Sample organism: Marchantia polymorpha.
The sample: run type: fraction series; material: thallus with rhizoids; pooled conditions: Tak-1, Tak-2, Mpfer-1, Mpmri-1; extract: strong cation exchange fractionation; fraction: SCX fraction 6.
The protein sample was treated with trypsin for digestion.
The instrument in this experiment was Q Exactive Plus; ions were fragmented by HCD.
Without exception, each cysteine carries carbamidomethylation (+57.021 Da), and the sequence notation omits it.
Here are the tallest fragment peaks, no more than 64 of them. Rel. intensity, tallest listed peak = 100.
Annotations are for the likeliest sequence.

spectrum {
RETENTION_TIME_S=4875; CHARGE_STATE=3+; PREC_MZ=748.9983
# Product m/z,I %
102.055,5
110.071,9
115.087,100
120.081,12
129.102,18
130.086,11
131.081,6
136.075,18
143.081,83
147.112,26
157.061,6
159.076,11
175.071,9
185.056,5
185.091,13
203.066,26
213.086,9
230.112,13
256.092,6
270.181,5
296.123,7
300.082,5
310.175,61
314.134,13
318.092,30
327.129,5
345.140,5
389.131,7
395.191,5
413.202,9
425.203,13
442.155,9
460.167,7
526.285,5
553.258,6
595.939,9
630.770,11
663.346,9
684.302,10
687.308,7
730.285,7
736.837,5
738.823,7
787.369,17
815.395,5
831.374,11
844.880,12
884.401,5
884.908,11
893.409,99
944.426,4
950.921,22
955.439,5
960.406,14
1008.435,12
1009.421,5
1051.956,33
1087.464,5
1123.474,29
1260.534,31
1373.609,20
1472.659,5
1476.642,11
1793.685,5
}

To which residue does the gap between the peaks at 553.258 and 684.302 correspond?
Spacing 131.044 -> methionine (M), residue mass 131.040.

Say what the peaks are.
147.11 → y1 +K
310.18 → y2 +Y
425.20 → y3 +D
553.26 → y4 +Q
684.30 → y5 +M
831.37 → y6 +F
960.41 → y7 +E
1123.47 → y8 +Y
1260.53 → y9 +H
630.77 → y9(2+)
1373.61 → y10 +L
687.31 → y10(2+)
736.84 → y11(2+) +V
787.37 → y12(2+) +T
844.88 → y13(2+) +D
893.41 → y14(2+) +P
950.92 → y15(2+) +D
1008.44 → y16(2+) +D
1051.96 → y17(2+) +S
1087.46 → y18(2+) +A
143.08 → b2 +AA
230.11 → b3 +S
345.14 → b4 +D
460.17 → b5 +D
129.10 → y1-H2O
130.09 → y1-NH3
884.40 → y14-H2O(2+)
327.13 → b4-H2O
442.16 → b5-H2O
115.09 → a2
131.08 → internal AS-CO
159.08 → internal AS
175.07 → internal SD-CO
185.06 → internal SD-H2O
185.09 → internal DP-CO
203.07 → internal SD
213.09 → internal DP
296.12 → internal PDT-H2O
300.08 → internal SDD-H2O
314.13 → internal PDT
318.09 → internal SDD
389.13 → internal ASDD
413.20 → internal PDTV
526.29 → internal PDTVL
663.35 → internal PDTVLH
102.06 → imm. E
110.07 → imm. H
120.08 → imm. F
136.08 → imm. Y
884.91 → y14-H2O(2+) 13C

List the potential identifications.
1. AASDDPDTVLHYEFMQDYK (99%)